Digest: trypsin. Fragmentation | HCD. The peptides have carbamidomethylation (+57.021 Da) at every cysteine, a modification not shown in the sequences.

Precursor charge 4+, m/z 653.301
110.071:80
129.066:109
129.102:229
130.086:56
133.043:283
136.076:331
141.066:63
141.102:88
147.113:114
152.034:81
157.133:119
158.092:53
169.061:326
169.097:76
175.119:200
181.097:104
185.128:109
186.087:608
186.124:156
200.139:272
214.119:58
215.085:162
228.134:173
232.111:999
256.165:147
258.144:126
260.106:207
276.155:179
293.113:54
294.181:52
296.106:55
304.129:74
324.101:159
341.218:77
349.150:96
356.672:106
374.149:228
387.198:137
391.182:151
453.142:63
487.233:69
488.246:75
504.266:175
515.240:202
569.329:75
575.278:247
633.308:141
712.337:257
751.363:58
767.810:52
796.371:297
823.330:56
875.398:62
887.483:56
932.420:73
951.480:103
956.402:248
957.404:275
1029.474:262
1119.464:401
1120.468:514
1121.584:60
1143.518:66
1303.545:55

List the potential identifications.
- CVNLIGKYQCACNPGYHSTPDR	almost certain

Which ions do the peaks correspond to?
ion	m/z
Imm-H	110.071
a1	133.043
Imm-Y	136.076
y1-NH3	158.092
y1	175.119
a2	232.111
b2	260.106
internal-NLI	341.218
y6²⁺	356.672
b3	374.149
y3	387.198
b4	487.233
y4	488.246
y9²⁺	515.240
y5	575.278
y6	712.337
y13²⁺	767.810
y14-NH3²⁺	823.330
y7	875.398
y8	932.420
y9	1029.474
y10	1143.518
y11	1303.545

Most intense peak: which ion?
m/z 232.111 corresponds to a2, i.e. the first 2 residues (CV), charge 1+, minus CO.